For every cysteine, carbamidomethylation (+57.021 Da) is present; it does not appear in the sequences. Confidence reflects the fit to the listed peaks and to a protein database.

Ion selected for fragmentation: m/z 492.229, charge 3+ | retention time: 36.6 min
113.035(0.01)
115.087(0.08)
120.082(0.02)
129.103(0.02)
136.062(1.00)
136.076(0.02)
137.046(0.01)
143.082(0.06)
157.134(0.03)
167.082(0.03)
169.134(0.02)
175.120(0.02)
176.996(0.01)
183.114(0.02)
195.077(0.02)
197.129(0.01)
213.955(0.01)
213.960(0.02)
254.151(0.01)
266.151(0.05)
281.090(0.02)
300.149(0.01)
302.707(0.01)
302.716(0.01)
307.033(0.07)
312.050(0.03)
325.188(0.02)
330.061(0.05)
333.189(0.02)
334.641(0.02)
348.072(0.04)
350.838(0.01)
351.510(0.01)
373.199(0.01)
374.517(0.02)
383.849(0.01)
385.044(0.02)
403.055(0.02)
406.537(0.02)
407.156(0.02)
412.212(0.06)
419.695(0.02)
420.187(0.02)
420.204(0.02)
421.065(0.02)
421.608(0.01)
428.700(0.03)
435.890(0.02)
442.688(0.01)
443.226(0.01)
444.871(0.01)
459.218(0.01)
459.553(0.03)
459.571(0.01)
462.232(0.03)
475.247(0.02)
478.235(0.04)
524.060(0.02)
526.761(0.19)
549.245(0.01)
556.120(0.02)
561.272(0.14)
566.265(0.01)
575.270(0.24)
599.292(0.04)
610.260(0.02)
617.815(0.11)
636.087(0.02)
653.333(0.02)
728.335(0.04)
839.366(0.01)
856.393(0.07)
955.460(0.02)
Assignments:
ion	m/z
a2+	115.09
b2+	143.08
y1+	175.12
y5++	300.15
b4-H3PO4+	325.19
y3+	333.19
y7-H2O++	419.70
y7-NH3++	420.19
y7++	428.70
y11+++	444.87
precursor-H3PO4+++	459.57
y4+	462.23
y8++	478.24
y9++	526.76
y10-H3PO4++	561.27
y5+	599.29
y10++	610.26
y11-H3PO4++	617.82
y12-H3PO4++	653.33
y6+	728.34
y7-NH3+	839.37
y7+	856.39
y8+	955.46
Sequence: AALS[Phospho]PVQEHETGR (0.99)
Mods: phosphorylation on S4
Bonds covered: 10 of 12
Residues the ladder does not order: T11-G12

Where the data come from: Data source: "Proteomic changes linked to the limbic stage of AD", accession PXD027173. Derived from Homo sapiens. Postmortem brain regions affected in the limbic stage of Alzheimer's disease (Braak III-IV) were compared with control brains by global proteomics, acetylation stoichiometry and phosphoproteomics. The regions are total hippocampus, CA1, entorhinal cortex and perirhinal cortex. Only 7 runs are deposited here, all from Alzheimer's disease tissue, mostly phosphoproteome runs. The sample: material: brain tissue, perirhinal cortex; clinical group: Alzheimer's disease (Braak stage III-IV); extract: Fe(III)-IMAC phosphopeptide enrichment. Digested with trypsin. Measured on Q Exactive HF (HCD).